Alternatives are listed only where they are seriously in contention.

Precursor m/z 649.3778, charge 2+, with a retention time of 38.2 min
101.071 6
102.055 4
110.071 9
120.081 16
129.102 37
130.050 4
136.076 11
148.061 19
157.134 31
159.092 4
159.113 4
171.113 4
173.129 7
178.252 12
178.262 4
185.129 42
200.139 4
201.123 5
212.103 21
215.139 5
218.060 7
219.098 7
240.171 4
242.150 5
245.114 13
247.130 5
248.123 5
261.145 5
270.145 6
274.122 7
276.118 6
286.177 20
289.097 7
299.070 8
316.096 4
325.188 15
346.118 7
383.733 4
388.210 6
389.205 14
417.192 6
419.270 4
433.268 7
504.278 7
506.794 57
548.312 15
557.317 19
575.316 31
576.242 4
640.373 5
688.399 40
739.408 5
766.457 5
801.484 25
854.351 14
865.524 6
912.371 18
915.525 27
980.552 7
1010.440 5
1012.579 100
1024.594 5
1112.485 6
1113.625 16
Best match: ALTPNLLARTVE, 99%
PTMs: none
Theoretical neutral mass: 1296.7402 Da
Share of listed intensity explained: 62%
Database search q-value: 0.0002
Precursor neutral mass: 1296.741 Da
Residues the ladder does not order: A1-L2, R9-T10
What each peak is:
ion	m/z
Imm-E	102.055
y1-H2O	130.050
y1	148.061
a2	157.134
int TV-CO	173.129
b2	185.129
int TV	201.123
int PN	212.103
int LT	215.139
y2	247.130
b3	286.177
int PNL	325.188
y4	504.278
y9++	506.794
y10-H2O++	548.312
y10++	557.317
y5	575.316
precursor-H2O++	640.373
y6	688.399
y7	801.484
y8	915.525
y9	1012.579
y10	1113.625

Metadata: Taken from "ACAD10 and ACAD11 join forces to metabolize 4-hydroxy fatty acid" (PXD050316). Sampled organism(s): Homo sapiens. The study examines how ACAD10 and ACAD11 metabolize 4-hydroxy fatty acids and how ACAD10 is internally cleaved during maturation. This dataset contains proteomic analysis of HA-tagged ACAD10 pulled down from HepG2 cells, used to map the internal cleavage site of ACAD10 by searching with trypsin or GluC (semi-specific) digestion settings. Recorded for this sample: material: cell lysate affinity pull-down; extract: anti-HA pull-down. Digestion protease: Glu-C. MS2 spectra: HCD, acquired on Orbitrap Fusion Lumos.